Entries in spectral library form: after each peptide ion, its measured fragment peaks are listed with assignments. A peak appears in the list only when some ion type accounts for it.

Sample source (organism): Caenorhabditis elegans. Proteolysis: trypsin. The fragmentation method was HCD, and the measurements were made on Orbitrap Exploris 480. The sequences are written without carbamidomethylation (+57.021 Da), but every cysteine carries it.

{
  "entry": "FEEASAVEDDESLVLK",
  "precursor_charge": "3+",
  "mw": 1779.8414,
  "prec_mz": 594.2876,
  "peak_list": [[120.080,77,"immonium F"],[129.102,28,"y1-H2O"],[130.086,32,"y1-NH3"],[147.112,84,"y1"],[227.065,21,"ED-H2O internal"],[229.118,25,"VE internal"],[231.060,13,"DD internal"],[245.076,28,"ED internal"],[249.122,20,"a2"],[259.091,15,"EE internal"],[260.196,72,"y2"],[277.117,52,"b2"],[330.127,18,"EEA internal"],[332.106,13,"DES internal"],[359.264,35,"y3"],[406.160,34,"b3"],[472.344,17,"y4"],[477.197,29,"b4"],[546.215,54,"b5-H2O"],[559.374,61,"y5"],[564.226,18,"b5"],[617.257,49,"b6-H2O"],[635.261,71,"b6"],[688.425,38,"y6"],[716.322,13,"b7-H2O"],[734.333,20,"b7"],[803.452,55,"y7"],[918.475,100,"y8"],[1029.503,33,"y9-H2O"],[1047.517,95,"y9"]]
}
Conf.: 99%

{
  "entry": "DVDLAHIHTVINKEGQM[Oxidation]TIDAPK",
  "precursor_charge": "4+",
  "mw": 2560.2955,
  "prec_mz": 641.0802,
  "peak_list": [[129.101,6,"y1-H2O"],[147.112,3,"y1"],[169.097,4,"AP internal"],[187.107,100,"a2"],[201.123,4,"TV internal"],[209.103,3,"AH internal"],[215.102,17,"b2"],[226.154,3,"y2-H2O"],[229.117,3,"DL internal"],[244.164,16,"y2"],[251.149,3,"HI internal"],[315.201,12,"y3"],[322.184,4,"LAH internal"],[330.127,12,"b3"],[430.228,3,"y4"],[437.214,7,"DLAH internal"],[683.358,5,"y18^3"],[707.032,6,"y19^3"],[730.866,5,"y13^2"],[744.724,7,"y20^3"],[783.073,25,"y21^3"],[830.933,4,"y15^2"],[899.459,7,"y16^2"],[955.992,3,"y17^2"],[976.467,5,"y9"],[1105.511,4,"y10"]]
}
Conf.: 99%